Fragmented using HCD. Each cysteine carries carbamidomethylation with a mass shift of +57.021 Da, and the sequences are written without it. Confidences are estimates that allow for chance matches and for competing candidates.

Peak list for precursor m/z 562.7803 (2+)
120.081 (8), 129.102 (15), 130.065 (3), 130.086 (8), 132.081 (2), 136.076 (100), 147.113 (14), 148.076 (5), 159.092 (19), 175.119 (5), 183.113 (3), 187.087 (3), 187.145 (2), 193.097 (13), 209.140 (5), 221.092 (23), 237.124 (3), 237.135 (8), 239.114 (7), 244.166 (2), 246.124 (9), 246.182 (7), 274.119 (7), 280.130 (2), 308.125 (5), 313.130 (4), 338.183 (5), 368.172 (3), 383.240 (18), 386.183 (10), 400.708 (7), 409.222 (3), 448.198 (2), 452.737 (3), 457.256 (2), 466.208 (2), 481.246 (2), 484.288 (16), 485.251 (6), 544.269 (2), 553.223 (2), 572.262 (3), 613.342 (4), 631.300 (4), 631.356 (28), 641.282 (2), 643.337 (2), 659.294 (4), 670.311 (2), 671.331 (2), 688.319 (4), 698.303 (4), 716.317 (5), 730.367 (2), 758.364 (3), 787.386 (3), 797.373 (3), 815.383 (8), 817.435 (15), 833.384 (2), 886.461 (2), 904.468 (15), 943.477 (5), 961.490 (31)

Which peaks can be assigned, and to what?
136.076 (imm Y), 961.490 (y8), 631.356 (y5), 221.092 (b2), 159.092 (imm W), 383.240 (y3), 484.288 (y4), 817.435 (y6), 904.468 (y7), 129.102 (y1-H2O), 147.113 (y1), 193.097 (a2), 386.183 (internal-FTH), 246.124 (internal-SW-CO), 130.086 (y1-NH3), 120.081 (imm F), 237.135 (internal-HV), 274.119 (internal-SW), 246.182 (y2), 400.708 (y6-NH3++), 239.114 (internal-TH), 485.251 (internal-FTHV), 308.125 (b3), 943.477 (y8-H2O), 209.140 (internal-HV-CO), 338.183 (internal-THV), 613.342 (y5-H2O), 368.172 (internal-FTH-H2O), 572.262 (internal-WFTH), 452.737 (y7++), 409.222 (y6++), 280.130 (a3), 481.246 (y8++), 886.461 (y7-H2O)

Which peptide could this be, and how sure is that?
YGSWFTHVK
Certainty: 99%
Also possible: none

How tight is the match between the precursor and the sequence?
The calculated m/z is 562.7798, so the error is +0.9 ppm.

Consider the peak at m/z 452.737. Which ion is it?
The peak at m/z 452.737 is the ion y7++, which here means the last 7 residues (SWFTHVK), charge 2+.

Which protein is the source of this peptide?
Sulfotransferase 1B1 (SULT1B1, O43704), residues 170 to 178.

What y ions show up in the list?
y1, y2, y3, y4, y5, y6, y7 and y8.